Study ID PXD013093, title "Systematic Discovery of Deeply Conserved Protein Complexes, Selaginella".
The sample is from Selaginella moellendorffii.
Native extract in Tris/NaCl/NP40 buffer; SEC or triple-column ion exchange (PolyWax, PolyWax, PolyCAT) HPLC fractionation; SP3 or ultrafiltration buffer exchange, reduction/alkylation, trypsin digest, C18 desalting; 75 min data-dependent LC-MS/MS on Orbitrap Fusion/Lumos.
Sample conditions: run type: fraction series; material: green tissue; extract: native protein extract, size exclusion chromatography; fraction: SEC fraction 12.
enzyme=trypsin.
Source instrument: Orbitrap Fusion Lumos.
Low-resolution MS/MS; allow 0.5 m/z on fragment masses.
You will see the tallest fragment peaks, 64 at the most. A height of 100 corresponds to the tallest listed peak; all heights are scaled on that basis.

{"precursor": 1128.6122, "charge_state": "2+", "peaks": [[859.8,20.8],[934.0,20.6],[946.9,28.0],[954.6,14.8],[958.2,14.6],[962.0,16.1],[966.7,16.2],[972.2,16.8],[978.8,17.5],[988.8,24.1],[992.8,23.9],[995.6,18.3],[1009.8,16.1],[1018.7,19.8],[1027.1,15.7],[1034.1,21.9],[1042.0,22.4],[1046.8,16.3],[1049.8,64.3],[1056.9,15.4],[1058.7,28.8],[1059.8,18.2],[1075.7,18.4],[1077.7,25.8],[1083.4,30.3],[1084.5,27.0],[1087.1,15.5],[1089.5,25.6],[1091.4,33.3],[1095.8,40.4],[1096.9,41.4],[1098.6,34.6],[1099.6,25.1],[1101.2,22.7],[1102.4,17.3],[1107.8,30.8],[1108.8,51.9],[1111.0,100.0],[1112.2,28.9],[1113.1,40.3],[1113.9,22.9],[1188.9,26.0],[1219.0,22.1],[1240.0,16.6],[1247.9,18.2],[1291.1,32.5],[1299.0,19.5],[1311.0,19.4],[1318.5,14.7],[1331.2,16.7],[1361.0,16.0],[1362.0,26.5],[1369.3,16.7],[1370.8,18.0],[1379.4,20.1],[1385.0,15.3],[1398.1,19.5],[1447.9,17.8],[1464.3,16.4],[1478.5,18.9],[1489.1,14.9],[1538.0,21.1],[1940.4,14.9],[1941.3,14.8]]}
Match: VSQIVLQQLDDASGDISGIAVK
Confidence: 0.90
Modifications: none
Formula: C97H166N26O35
Theoretical neutral mass: 2255.2009 Da
Matched intensity: 1%
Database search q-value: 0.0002
From protein: Cullin-associated NEDD8-dissociated protein 1 (SELMODRAFT_142797, D8QSE9)
Position in protein: 47-68
Measured neutral mass: 2255.210 Da
Peak assignments:
1009.8 → b9